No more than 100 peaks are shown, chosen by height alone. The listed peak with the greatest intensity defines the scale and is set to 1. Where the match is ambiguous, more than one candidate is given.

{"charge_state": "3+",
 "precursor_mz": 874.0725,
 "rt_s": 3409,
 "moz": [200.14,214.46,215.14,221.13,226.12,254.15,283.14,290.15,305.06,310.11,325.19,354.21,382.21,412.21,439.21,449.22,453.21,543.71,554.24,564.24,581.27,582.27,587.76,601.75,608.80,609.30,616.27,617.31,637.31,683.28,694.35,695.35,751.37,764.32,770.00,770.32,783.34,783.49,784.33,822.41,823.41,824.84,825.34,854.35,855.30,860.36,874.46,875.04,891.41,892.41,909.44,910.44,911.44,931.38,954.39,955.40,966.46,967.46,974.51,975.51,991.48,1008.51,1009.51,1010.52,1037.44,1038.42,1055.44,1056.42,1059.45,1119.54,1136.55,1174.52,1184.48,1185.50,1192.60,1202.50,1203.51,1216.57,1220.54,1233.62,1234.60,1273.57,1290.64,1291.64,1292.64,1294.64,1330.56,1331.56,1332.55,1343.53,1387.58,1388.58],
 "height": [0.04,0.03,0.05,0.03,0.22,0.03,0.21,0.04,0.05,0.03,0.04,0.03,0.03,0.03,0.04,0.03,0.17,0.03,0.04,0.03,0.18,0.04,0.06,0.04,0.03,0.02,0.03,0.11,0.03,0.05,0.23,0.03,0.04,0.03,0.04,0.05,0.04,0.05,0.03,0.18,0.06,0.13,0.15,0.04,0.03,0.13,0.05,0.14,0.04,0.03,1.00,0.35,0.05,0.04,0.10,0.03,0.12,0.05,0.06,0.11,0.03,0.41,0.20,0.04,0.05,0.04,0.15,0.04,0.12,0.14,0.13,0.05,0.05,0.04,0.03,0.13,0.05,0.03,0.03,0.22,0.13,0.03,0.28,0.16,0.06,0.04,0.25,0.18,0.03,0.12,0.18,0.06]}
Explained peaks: 290.15 -> y2 +DR, 453.21 -> y3 +Y, 581.27 -> y4 +Q, 694.35 -> y5 +L, 822.41 -> y6 +Q, 909.44 -> y7 +S, 1008.51 -> y8 +V, 1136.55 -> y9 +Q, 1233.62 -> y10 +P, 617.31 -> y10++, 1290.64 -> y11 +G, 825.34 -> b7, 954.39 -> b8 +E, 1055.44 -> b9 +T, 1202.50 -> b10 +F, 601.75 -> b10++, 1330.56 -> b11 +Q, 1387.58 -> b12 +G, 564.24 -> y4-NH3, 991.48 -> y8-NH3, 1119.54 -> y9-NH3, 1216.57 -> y10-NH3, 608.80 -> y10-NH3++, 637.31 -> y11-NH3++, 1037.44 -> b9-H2O, 1184.48 -> b10-H2O, 891.41 -> b16-NH3++, 1174.52 -> a10, 226.12 -> internal-PQ, 283.14 -> internal-QGP, 310.11 -> internal-H(+57.02)D, 325.19 -> internal-PQV, 382.21 -> internal-GPQV, 439.21 -> internal-PFH(+57.02), 554.24 -> internal-DPFH(+57.02), 683.28 -> internal-PFH(+57.02)DE, 582.27 -> y4 M+1, 823.41 -> y6 M+1, 955.40 -> b8 M+1, 1009.51 -> y8 M+1, 1010.52 -> y8 M+2, 1203.51 -> b10 M+1, 1291.64 -> y11 M+1, 1292.64 -> y11 M+2, 1331.56 -> b11 M+1, 1388.58 -> b12 M+1
Peptide matches:
- VGDPFH(+57.02)DETFQGPQVSQLQYDR (very weak, 25%)
- (+57.02)-VGDPFHDETFQGPQVSQLQYDR (very weak, 20%)
- VGDPFHD(+57.02)ETFQGPQVSQLQYDR (very weak, 10%)
- VGD(+57.02)PFHDETFQGPQVSQLQYDR (very weak, 10%)
Measured neutral mass: 2619.196 Da

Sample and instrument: Source organism: Sordaria macrospora. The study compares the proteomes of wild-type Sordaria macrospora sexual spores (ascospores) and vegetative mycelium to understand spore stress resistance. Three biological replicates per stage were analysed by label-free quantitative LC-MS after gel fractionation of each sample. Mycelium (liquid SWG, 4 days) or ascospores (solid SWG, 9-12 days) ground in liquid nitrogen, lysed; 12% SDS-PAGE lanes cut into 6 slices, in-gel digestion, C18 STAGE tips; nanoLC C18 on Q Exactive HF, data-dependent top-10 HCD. The sample: genotype: wild type; medium: SWG medium. The digestion used trypsin. Instrument used: Q Exactive HF. Fragmentation used: HCD.